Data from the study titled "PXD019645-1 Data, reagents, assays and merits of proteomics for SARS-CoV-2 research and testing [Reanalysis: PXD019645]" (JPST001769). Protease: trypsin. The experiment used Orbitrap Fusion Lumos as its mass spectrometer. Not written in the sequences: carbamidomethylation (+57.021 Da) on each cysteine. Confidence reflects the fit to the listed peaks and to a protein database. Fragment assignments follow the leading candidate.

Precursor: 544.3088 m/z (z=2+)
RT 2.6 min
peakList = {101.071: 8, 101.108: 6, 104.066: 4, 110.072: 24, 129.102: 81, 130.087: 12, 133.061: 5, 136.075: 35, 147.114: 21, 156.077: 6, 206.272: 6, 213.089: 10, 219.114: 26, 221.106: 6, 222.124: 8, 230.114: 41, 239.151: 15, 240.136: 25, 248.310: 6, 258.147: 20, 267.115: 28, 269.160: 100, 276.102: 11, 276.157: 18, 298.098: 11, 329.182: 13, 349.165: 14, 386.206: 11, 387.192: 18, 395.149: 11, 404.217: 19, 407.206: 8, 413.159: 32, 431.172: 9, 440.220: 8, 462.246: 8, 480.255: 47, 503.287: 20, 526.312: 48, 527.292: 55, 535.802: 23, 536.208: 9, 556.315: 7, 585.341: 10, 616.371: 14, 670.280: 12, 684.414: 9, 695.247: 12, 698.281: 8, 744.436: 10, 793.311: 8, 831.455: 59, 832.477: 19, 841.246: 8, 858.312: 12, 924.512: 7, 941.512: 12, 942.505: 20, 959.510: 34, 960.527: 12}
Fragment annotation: 147.114 y1; 276.157 y2; 404.217 y3; 503.287 y4; 616.371 y5; 744.436 y6; 831.455 y7; 959.510 y8; 585.341 b5; 684.414 b6; 941.512 b8; 129.102 y1-H2O; 130.087 y1-NH3; 258.147 y2-H2O; 386.206 y3-H2O; 387.192 y3-NH3; 942.505 y8-NH3; 239.151 b2-H2O; 240.136 b2-NH3; 462.246 b8-H2O++; 101.108 a1; 535.802 p-NH3++; 329.182 int. SQL; 101.071 immonium Q
Suggested sequence: KQSQLVQEK, 99%
Formula: C46H82N14O16
Calculated mass: 1086.6033 Da
Explained intensity: 42%
Backbone bonds with an ion: 8 of 8
Residues whose order the peaks leave open: none